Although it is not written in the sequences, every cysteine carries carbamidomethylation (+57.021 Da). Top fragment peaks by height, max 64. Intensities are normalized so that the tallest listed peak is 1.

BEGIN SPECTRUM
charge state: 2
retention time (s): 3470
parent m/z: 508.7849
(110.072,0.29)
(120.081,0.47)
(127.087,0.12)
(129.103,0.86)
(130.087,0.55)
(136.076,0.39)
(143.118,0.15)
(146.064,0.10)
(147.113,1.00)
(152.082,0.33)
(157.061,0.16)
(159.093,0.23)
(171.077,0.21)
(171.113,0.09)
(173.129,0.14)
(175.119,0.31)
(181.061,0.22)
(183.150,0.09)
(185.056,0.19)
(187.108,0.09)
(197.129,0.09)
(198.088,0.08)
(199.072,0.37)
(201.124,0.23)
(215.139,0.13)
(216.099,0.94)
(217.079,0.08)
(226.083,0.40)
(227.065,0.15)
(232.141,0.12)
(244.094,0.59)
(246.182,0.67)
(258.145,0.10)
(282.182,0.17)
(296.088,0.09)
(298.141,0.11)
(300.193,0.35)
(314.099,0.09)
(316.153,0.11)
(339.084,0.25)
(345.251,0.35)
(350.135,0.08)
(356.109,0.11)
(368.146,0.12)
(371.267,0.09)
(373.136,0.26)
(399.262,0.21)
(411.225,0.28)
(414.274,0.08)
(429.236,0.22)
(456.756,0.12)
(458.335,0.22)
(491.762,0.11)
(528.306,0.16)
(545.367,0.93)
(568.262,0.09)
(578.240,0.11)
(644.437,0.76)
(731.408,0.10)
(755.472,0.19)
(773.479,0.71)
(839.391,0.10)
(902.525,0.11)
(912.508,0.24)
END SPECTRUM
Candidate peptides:
  NEEVSLVVK, 99%
Error: +0.3 ppm
Matched intensity: 62%
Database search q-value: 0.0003
Protein match: protein-glutamine gamma-glutamyltransferase (A0A8R2R716)
Protein's organism: Bombyx mori
Measured neutral mass: 1015.555 Da
Fragment ions:
129.103 y1-H2O
130.087 y1-NH3
147.113 y1
173.129 internal-SL-CO
187.108 internal-VS
201.124 internal-SL
216.099 a2
226.083 b2-H2O
227.065 b2-NH3
244.094 b2
246.182 y2
282.182 internal-VSL-H2O
298.141 internal-EVS-H2O
300.193 internal-VSL
316.153 internal-EVS
345.251 y3
356.109 b3-NH3
373.136 b3
399.262 internal-VSLV
429.236 internal-EVSL
458.335 y4
545.367 y5
644.437 y6
755.472 y7-H2O
773.479 y7
902.525 y8

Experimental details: Species: Bombyx mori. Recorded for this sample: material: whole animal; time: pupa, day 3 post-pupation; stage: pupa. The peptides result from digestion with trypsin. Spectra were recorded on Orbitrap Exploris 480 using HCD fragmentation.